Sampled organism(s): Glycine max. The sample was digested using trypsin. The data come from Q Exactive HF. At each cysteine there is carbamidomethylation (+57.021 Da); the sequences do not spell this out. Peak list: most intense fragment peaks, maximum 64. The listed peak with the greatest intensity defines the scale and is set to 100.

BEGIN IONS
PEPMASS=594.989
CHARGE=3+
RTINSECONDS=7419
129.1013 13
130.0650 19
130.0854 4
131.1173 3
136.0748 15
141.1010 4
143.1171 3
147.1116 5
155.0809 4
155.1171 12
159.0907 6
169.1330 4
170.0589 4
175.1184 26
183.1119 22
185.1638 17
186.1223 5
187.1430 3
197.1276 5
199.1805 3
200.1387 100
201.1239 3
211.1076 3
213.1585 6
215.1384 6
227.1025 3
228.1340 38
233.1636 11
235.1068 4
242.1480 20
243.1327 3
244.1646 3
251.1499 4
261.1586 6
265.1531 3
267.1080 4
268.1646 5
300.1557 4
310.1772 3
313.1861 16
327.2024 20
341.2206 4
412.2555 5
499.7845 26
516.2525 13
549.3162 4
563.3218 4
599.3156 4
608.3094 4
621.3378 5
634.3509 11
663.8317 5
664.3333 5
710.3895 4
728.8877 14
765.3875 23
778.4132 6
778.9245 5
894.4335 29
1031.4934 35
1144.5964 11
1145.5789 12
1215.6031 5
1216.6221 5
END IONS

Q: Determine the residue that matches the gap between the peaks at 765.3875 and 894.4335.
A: Measured gap 129.0460 versus residue mass 129.0426: a match to glutamate (E).

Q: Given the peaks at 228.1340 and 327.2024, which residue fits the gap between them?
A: Subtraction gives 99.0684, which matches the residue mass of valine (V) (99.0684).

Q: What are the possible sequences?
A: NLVLQALHEMSTSALR (0.99)

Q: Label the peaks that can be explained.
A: 175.1184 y1 | 185.1638 int. LV-CO | 200.1387 a2 | 211.1076 b2-NH3 | 213.1585 int. LV | 228.1340 b2 | 242.1480 int. LQ | 251.1499 int. LH | 267.1080 int. HE | 310.1772 b3-NH3 | 313.1861 int. LQA | 327.2024 b3 | 341.2206 int. VLQ | 412.2555 int. VLQA | 516.2525 y9^2+ | 608.3094 y11^2+ | 634.3509 y6 | 663.8317 y12-NH3^2+ | 664.3333 y12-NH3^2+ isotope | 728.8877 y13^2+ | 765.3875 y7 | 778.4132 y14^2+ | 894.4335 y8 | 1031.4934 y9 | 1215.6031 y11

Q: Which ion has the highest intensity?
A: m/z 200.1387 is a2: the first 2 residues (NL), charge 1+, minus CO.

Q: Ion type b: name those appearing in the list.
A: b2 and b3.